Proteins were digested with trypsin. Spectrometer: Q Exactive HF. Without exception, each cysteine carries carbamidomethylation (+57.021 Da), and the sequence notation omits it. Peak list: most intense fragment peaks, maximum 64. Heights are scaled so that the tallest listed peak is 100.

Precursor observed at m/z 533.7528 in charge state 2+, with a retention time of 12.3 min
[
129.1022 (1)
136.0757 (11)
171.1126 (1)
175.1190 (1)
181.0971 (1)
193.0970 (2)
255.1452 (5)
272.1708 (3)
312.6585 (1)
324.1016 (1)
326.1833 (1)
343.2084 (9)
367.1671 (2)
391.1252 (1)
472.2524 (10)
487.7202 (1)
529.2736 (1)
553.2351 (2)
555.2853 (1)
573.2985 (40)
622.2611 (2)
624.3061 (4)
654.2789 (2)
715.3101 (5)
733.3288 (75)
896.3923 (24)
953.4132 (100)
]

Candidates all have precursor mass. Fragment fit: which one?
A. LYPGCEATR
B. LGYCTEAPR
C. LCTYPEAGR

Answer: B
b and y ions matched in the spectrum: 2 for A, 10 for B and 3 for C.

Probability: 0.99
Interpreted peaks: 136.08 immonium Y; 171.11 b2; 175.12 y1; 255.15 y2-17; 272.17 y2; 324.10 internal-YC; 326.18 y3-17; 343.21 y3; 367.17 y6^2; 391.13 internal-CTE; 472.25 y4; 555.29 y5-18; 573.30 y5; 733.33 y6; 896.39 y7; 953.41 y8